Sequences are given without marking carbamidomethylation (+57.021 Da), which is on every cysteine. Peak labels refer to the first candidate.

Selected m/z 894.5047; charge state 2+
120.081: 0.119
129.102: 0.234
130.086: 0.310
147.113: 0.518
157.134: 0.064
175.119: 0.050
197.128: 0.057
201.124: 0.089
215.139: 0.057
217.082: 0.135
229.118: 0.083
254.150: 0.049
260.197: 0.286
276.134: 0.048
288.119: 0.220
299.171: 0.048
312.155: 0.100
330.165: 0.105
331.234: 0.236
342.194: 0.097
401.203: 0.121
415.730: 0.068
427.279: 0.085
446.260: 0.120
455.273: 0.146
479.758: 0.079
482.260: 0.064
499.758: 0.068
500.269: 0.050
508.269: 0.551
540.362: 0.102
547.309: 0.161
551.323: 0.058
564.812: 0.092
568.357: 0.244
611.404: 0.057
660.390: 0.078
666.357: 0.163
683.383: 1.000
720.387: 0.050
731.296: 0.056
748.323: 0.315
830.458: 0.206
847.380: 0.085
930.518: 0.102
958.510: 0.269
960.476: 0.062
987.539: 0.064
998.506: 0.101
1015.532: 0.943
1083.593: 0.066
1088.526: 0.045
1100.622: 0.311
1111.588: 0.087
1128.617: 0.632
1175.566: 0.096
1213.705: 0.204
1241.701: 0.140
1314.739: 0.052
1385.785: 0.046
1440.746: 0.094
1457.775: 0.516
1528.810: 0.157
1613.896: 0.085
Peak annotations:
147.113: y1
260.197: y2
331.234: y3
446.260: y4
547.309: y5
660.390: y6
455.273: b4
568.357: b5
683.383: b6
830.458: b7
958.510: b8
479.758: b8^2
1015.532: b9
508.269: b9^2
1128.617: b10
564.812: b10^2
1241.701: b11
1457.775: b13
1528.810: b14
129.102: y1-H2O
130.086: y1-NH3
1613.896: y15-H2O
666.357: b6-NH3
998.506: b9-NH3
499.758: b9-NH3^2
1111.588: b10-NH3
1440.746: b13-NH3
720.387: b13-H2O^2
427.279: a4
540.362: a5
930.518: a8
987.539: a9
1100.622: a10
1213.705: a11
197.128: int. LT-H2O
215.139: int. LT
217.082: int. TD
276.134: int. FQ
288.119: int. TDA
299.171: int. GQI
312.155: int. LTD-H2O
330.165: int. LTD
401.203: int. LTDA
120.081: immonium F
ID: RGQIIDFQGLLTDAIK
Certainty: 0.99
Not ruled out: none found
Modifications: none
Elemental formula: C80H134N22O24
Share of listed intensity explained: 86%
Bonds covered: 12 of 15
Neutral mass: 1786.995 Da
Further peaks fit a co-eluting peptide: EVLSALSQLVPCVGCR, charge 2, m/z 894.46; its peaks: y1 175.119, b2 229.118, b5 500.269, y6 748.323, y8 960.476, y10 1175.566

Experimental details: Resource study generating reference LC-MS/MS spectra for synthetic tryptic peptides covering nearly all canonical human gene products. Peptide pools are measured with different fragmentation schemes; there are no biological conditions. Experimental condition: run type: standard. Note that fragmentation was by HCD. These are synthetic peptides, not a digest.